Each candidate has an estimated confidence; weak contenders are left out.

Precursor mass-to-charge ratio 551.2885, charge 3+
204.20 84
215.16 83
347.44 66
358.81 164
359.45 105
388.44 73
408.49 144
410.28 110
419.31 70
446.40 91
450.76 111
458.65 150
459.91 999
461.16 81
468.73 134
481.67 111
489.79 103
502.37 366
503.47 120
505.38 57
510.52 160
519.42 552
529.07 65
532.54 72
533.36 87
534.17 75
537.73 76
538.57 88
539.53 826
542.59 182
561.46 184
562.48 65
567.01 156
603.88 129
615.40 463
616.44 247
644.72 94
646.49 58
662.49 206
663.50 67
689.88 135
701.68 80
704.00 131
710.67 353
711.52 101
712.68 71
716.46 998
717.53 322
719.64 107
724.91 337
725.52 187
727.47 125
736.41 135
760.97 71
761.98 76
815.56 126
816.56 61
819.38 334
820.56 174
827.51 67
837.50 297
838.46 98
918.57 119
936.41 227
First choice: LTQDDYTVTINLAGK (prob. 0.99)
Molecular formula: C72H118N18O26; Monoisotopic mass: 1650.8465 Da; Precursor error: -1.7 ppm; Observed mass: 1650.844 Da; Order taken from the database: L1-T2, Q3-Y6, L12-A13, G14-K15
What each peak is:
- 459.91: b8-H2O++
- 716.46: y7
- 519.42: b9++
- 615.40: y6
- 502.37: y5
- 724.91: b13++
- 819.38: b7-H2O
- 717.53: y7 13C
- 837.50: b7
- 616.44: y6 13C
- 936.41: b8
- 820.56: b7-H2O 13C
- 358.81: y7++
- 510.52: b9-H2O++
- 567.01: b10-H2O++
- 408.49: y8++
- 736.41: b6
- 468.73: b8++
- 815.56: y8
- 503.47: y5 13C
- 410.28: b7-H2O++
- 719.64: y13++
- 838.46: b7 13C
- 204.20: y2
- 215.16: b2
- 388.44: y4
- 760.97: y14-H2O++
- 419.31: b7++
- 816.56: y8 13C
- 646.49: y12-H2O++

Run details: The study's record names Bathymodiolus thermophilus and Bathymodiolus azoricus. Conditions of this sample: material: gill tissue. Proteins were subjected to digestion with trypsin. Low-resolution MS/MS; allow 0.5 m/z on fragment masses.